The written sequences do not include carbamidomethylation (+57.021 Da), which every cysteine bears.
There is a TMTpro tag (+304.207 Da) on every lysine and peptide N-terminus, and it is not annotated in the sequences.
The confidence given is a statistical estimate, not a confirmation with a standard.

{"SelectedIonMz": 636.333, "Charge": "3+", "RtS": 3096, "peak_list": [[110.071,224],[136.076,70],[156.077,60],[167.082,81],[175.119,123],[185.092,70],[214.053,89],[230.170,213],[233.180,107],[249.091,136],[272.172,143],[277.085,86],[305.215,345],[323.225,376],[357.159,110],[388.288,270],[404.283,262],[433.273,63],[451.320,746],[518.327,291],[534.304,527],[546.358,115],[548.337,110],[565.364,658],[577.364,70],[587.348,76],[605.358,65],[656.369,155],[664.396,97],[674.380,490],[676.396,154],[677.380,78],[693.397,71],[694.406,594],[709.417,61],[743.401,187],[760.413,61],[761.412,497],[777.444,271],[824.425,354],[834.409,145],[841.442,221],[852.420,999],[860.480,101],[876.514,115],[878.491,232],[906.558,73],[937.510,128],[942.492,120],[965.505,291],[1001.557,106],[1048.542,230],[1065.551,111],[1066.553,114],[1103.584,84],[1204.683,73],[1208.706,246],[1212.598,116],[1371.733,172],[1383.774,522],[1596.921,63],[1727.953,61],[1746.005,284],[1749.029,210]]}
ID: VNSSCLTM(+15.99)ENK
Estimated confidence: very high, 99%
Chemical formula: C66[13C]14H137N17[15N]4O27S2
Monoisotopic mass: 1905.9785 Da
Intensity explained: 54%
Bonds covered: 9 of 10
Species: Rattus norvegicus
Assignments:
y(1): 451.320
y(2): 565.364
y(3): 694.406
y(4): 841.442
y(5): 942.492
b(1): 404.283
b(2): 518.327
b(3): 605.358
b(5): 852.420
b(6): 965.505
b(7): 1066.553
y(2)-NH3: 548.337
y(3)-H2O: 676.396
y(3)-NH3: 677.380
y(4)-CH4SO: 777.444
y(5)-CH4SO: 878.491
b(3)-H2O: 587.348
b(4)-H2O: 674.380
b(5)-H2O: 834.409
b(7)-H2O: 1048.542
a(3): 577.364
a(5): 824.425
a(6): 937.510
TM(+15.99) internal: 249.091
M(+15.99)E internal: 277.085
whole tag: 305.215

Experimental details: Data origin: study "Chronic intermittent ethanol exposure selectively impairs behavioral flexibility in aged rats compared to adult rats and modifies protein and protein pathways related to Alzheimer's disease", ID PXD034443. The sample was prepared from Rattus norvegicus. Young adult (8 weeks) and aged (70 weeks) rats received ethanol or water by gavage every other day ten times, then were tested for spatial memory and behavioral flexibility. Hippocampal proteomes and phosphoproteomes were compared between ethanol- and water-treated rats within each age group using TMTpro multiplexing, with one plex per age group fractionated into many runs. Sample details: material: hippocampus; time: young adult (8 weeks old at start); tmt mix: ethanol gavage and water gavage rats; fraction: 2. Digestion was done with trypsin. Acquisition was done on Q Exactive HF.